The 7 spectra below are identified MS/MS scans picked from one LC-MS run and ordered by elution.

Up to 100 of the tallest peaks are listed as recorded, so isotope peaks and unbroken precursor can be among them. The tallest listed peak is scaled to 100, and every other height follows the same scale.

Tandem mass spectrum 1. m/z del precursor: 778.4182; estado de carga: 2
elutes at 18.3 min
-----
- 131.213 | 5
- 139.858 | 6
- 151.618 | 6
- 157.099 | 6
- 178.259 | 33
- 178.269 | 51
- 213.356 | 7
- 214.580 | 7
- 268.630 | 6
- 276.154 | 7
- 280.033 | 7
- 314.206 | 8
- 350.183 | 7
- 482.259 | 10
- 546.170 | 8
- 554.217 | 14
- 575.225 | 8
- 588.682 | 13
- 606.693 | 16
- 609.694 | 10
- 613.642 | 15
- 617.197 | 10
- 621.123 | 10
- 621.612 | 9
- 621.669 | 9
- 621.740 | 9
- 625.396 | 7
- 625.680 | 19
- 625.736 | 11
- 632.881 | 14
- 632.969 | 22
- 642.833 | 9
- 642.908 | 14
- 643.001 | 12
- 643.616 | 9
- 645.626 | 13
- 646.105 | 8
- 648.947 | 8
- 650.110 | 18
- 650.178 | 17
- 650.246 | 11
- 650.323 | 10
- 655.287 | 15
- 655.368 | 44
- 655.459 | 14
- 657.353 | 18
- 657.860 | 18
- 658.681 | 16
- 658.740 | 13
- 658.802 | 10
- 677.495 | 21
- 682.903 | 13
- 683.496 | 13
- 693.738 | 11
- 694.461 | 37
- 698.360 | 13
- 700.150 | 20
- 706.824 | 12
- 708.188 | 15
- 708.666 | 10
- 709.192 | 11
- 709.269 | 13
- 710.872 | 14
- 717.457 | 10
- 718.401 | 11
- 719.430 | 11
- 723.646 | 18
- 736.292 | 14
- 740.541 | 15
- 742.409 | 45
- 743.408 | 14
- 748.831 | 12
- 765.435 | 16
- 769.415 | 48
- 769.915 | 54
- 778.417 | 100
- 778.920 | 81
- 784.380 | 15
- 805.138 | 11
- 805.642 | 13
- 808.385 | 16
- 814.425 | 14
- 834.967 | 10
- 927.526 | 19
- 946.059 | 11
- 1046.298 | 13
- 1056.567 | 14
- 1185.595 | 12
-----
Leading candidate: EIKEEGKPLQQEK
ID confidence: 99%
Also possible: -
Annotation:
y2 276.15
y6 742.41
y8 927.53
y9 1056.57
y10 1185.60
y11(2+) 657.35
b7 814.43
b4-18 482.26
prec-18(2+) 769.42
prec-17(2+) 769.92
prec(2+) 778.42
y11(2+) M+1 657.86
y6 M+1 743.41
prec(2+) M+1 778.92

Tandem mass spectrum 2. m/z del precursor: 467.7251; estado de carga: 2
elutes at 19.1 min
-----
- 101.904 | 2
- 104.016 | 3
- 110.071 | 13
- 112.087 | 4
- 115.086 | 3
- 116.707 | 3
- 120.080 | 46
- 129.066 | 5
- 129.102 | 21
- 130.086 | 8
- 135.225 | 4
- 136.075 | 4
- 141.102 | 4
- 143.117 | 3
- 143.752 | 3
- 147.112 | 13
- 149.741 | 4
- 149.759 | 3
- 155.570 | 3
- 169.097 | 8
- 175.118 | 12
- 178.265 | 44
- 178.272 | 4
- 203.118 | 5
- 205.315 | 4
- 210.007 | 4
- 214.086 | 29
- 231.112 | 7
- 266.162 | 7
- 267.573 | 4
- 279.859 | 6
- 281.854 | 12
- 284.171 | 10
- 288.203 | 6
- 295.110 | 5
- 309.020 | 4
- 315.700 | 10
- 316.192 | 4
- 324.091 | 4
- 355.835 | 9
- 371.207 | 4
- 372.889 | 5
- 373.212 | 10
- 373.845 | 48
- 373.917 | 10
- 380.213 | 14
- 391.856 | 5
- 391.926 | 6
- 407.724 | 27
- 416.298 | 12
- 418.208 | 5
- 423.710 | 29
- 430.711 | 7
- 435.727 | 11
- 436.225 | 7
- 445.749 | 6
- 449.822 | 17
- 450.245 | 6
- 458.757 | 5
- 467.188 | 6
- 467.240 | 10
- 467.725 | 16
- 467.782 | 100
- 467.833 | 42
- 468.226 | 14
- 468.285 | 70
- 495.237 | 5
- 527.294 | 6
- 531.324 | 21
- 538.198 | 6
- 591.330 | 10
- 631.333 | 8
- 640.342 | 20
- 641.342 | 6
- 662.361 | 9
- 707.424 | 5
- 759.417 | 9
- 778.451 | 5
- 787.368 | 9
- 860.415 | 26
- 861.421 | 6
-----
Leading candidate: FM(ox)NELHK
ID confidence: 99%
Also possible: -
Annotation:
y1 147.11
y2 284.17
y5 640.34
y6 787.37
b2 295.11
b4 538.20
y1-18 129.10
y1-17 130.09
y2-18 266.16
b2-64 231.11
prec-64(2+) 435.73
prec(2+) 467.73
imm H 110.07
imm F 120.08
prec-64(2+) M+1 436.23
prec(2+) M+1 468.23
y5 M+1 641.34

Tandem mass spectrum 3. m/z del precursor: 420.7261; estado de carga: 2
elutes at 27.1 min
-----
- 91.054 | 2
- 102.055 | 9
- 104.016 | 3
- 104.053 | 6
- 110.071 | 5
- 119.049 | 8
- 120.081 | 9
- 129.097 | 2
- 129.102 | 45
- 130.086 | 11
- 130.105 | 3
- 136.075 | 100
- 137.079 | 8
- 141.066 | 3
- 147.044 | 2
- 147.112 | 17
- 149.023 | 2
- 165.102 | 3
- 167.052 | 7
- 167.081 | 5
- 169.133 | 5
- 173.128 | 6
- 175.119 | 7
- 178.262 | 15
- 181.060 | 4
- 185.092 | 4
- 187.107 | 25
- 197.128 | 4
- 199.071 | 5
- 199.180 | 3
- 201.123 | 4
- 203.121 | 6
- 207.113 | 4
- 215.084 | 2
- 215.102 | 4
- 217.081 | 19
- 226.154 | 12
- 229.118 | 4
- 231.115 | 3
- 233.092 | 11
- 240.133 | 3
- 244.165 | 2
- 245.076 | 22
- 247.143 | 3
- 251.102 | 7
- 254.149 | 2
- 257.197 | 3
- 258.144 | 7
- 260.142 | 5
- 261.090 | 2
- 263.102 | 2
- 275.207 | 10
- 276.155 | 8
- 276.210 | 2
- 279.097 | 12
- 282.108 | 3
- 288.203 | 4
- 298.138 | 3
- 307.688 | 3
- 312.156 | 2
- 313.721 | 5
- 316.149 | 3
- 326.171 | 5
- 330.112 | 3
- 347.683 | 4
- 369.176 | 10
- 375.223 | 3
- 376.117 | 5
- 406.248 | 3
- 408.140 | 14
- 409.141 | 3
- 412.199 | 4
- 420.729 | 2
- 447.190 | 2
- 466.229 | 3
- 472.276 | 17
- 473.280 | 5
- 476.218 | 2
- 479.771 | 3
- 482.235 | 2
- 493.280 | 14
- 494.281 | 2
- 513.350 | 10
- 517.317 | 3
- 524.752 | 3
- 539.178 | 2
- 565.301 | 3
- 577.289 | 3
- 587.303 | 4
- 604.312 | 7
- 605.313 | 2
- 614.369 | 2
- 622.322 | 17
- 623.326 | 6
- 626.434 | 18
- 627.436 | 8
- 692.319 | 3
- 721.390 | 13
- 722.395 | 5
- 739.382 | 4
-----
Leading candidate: VDPGVPEK
ID confidence: 90%
Also possible: VDPGPVEK, probability 5%
The peaks leave doubt about the order of one residue pair.
Annotation for the first candidate:
y1 147.11
y2 276.16
y4 472.28
b2 215.10
b3 312.16
b4 369.18
b6 565.30
y1-18 129.10
y1-17 130.09
y2-18 258.14
a2 187.11
prec(2+) 420.73
imm E 102.06
y1-18 M+1 130.11
y4 M+1 473.28
Apparently also in the isolation window: YDEMVESMKK, charge 3, m/z 420.53; its peaks: y2 275.21, b2 279.10, y3 406.25, b3 408.14, y4 493.28, b4 539.18, y5 622.32, y6 721.39

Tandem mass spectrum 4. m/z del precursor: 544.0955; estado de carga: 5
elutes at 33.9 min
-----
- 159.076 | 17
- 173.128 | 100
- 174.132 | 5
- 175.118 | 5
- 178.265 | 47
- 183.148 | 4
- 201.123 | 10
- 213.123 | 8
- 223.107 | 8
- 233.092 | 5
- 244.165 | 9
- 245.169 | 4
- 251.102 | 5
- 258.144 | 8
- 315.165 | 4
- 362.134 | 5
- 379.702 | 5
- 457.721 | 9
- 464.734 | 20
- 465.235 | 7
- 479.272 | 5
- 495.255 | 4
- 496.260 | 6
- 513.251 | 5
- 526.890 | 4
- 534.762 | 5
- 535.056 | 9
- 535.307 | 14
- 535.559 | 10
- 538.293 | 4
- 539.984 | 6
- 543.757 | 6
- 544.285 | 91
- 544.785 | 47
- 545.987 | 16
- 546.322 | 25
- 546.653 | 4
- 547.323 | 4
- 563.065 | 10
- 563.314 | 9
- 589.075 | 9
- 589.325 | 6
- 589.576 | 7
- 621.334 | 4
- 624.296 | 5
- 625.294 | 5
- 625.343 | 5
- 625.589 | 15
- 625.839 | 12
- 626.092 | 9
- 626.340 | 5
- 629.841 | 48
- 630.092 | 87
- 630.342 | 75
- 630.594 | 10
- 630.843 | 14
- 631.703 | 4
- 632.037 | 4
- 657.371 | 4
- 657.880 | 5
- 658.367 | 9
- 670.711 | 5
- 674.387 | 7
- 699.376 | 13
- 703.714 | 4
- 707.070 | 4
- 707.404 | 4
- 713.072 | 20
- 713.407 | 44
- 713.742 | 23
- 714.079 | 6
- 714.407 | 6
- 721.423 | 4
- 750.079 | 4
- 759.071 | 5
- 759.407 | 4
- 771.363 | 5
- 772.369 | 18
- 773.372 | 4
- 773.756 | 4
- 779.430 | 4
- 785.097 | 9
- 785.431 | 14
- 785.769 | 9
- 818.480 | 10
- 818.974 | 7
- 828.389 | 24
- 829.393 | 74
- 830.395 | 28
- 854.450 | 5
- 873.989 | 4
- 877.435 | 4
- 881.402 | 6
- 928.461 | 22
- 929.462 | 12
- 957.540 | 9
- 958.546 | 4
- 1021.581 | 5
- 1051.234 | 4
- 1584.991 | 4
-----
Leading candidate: SLYSEPFKEPPKVEKPSVQSSKPK
ID confidence: 90%
Also possible: -
Annotation:
y2 244.17
y5 546.32
y6 674.39
y9 957.54
y9(2+) 479.27
y12(2+) 657.37
y13(2+) 721.42
y15(2+) 818.48
y15(3+) 545.99
y17(3+) 631.70
y19(3+) 713.07
y21(3+) 785.10
b2 201.12
y16-18(2+) 873.99
a2 173.13
a2 M+1 174.13
y2 M+1 245.17
y5 M+1 547.32
y17(3+) M+1 632.04
y19(3+) M+1 713.41
y19(3+) M+2 713.74
y19(3+) M+3 714.08
y21(3+) M+1 785.43
y21(3+) M+2 785.77
y9 M+1 958.55
Apparently also in the isolation window: SAVGFEYQGK, charge 2, m/z 543.27; its peaks: b2 159.08, b3 258.14, b4 315.17, y4 495.26, y5 624.30, y6 771.36, y7 828.39

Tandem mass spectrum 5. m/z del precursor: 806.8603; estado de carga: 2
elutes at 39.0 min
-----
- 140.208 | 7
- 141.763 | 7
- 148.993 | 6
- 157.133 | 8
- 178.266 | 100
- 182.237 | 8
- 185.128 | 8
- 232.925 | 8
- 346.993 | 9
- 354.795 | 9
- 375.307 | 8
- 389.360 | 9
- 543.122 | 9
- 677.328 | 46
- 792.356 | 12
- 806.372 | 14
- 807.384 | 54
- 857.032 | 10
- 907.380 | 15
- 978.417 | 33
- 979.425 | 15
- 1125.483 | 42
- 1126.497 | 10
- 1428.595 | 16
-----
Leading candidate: IASSEFADDPC(cam)SSVK
ID confidence: 90%
Also possible: -
Annotation:
y6 677.33
y7 792.36
y8 907.38
y9 978.42
y10 1125.48
y13 1428.60
b2 185.13
a2 157.13
y9 M+1 979.43

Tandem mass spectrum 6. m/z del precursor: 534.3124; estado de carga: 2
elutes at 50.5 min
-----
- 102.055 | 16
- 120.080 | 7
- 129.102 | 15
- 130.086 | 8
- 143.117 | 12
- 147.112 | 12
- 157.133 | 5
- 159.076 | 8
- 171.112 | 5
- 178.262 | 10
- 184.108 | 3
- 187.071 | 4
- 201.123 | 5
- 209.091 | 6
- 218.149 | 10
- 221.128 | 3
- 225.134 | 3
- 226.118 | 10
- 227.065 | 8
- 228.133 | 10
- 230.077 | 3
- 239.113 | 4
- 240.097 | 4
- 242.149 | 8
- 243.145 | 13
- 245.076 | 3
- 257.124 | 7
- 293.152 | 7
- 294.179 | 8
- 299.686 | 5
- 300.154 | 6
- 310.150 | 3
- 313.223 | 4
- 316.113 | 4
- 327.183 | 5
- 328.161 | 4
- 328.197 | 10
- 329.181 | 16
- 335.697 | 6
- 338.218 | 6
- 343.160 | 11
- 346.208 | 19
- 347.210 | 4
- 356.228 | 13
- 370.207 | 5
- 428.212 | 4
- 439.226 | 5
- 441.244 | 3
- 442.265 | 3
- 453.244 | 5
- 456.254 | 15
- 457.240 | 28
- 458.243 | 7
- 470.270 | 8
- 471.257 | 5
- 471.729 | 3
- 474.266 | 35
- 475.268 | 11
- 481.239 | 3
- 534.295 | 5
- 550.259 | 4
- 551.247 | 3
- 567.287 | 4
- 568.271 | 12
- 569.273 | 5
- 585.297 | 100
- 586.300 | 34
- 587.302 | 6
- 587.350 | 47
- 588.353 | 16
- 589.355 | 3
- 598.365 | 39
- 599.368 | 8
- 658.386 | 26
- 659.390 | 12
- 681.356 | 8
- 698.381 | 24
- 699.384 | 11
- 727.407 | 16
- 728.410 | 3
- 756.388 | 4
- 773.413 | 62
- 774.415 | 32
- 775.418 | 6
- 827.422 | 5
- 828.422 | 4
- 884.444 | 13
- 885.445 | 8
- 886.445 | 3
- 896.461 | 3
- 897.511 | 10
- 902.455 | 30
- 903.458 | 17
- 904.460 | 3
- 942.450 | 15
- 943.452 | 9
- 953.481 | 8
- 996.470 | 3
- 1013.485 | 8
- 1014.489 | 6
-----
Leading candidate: GLGLEPAALAR
ID confidence: 90%
Also possible: -
Annotation:
y6 598.37
y6(2+) 299.69
y7 727.41
y9 897.51
b2 171.11
b3 228.13
a2 143.12
imm E 102.06
y6 M+1 599.37
y7 M+1 728.41
Apparently also in the isolation window: NKLNDLEDALQQAK, charge 3, m/z 533.95; its peaks: y1 147.11, y2 218.15, b2 243.15, y3 346.21, b3 356.23, b4 470.27, y4 474.27, b5 585.30, y5 587.35, y6 658.39, b6 698.38, y7 773.41, b7 827.42, y8 902.46, b8 942.45, b9 1013.49

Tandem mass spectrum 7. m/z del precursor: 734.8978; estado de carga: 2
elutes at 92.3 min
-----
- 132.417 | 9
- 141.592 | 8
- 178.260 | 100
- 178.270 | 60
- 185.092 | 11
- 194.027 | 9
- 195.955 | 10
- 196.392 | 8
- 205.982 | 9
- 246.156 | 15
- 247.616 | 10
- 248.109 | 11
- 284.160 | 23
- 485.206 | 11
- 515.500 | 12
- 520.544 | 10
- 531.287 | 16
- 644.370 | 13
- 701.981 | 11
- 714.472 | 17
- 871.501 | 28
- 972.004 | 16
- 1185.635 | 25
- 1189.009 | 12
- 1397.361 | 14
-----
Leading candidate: ADKPWARLTPADK
ID confidence: 90%
Also possible: -
Annotation:
y5 531.29
y6 644.37
y8 871.50

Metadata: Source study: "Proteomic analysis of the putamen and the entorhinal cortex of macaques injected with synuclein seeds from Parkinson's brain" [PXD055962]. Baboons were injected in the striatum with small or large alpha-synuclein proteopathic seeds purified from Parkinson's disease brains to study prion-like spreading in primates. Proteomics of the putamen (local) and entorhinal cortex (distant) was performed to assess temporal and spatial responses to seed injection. The sample: organism: Papio (baboon). The sample was digested using trypsin. The instrument in this experiment was Orbitrap Fusion Lumos; ions were fragmented by HCD.